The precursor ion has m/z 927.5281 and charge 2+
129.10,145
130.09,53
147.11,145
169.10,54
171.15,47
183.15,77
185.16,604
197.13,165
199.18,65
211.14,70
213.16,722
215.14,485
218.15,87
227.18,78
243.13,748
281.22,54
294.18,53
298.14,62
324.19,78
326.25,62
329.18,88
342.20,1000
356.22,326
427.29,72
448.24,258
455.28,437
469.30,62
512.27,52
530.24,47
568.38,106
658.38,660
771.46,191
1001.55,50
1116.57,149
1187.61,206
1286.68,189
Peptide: VLELIVADTELPITEAK
Chance of being right: 0.99
Modifications: none | Elemental formula: C84H144N18O28 | Theoretical neutral mass: 1853.0397 Da | Error: +1.0 ppm | Matched intensity: 95% | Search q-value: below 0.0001 | Neutral mass: 1853.042 Da | Residues the ladder does not order: V1-L2, T9-E10, P12-I13, T14-E15
Peaks accounted for:
129.10,145 "y1-H2O"
130.09,53 "y1-NH3"
147.11,145 "y1"
169.10,54 "n/a"
171.15,47 "n/a"
183.15,77 "internal-LP-CO"
185.16,604 "a2"
197.13,165 "internal-IT-H2O"
199.18,65 "internal-LI-CO"
211.14,70 "internal-LP"
213.16,722 "b2"
215.14,485 "internal-IT"
218.15,87 "y2"
227.18,78 "internal-LI"
243.13,748 "internal-LE"
281.22,54 "n/a"
294.18,53 "n/a"
298.14,62 "n/a"
324.19,78 "b3-H2O"
326.25,62 "internal-LIV"
329.18,88 "y3-H2O"
342.20,1000 "b3"
356.22,326 "internal-LEL"
427.29,72 "a4"
448.24,258 "y4"
455.28,437 "b4"
469.30,62 "internal-LELI"
512.27,52 "internal-PITEA"
530.24,47 "n/a"
568.38,106 "n/a"
658.38,660 "y6"
771.46,191 "y7"
1001.55,50 "y9"
1116.57,149 "y10"
1187.61,206 "y11"
1286.68,189 "y12"

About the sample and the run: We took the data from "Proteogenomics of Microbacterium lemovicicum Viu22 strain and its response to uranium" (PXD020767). Material from Microbacterium sp. LEw-1055 was analysed. Conditions of this sample: strain: Viu22. enzyme=trypsin. Spectra were acquired on Q Exactive HF.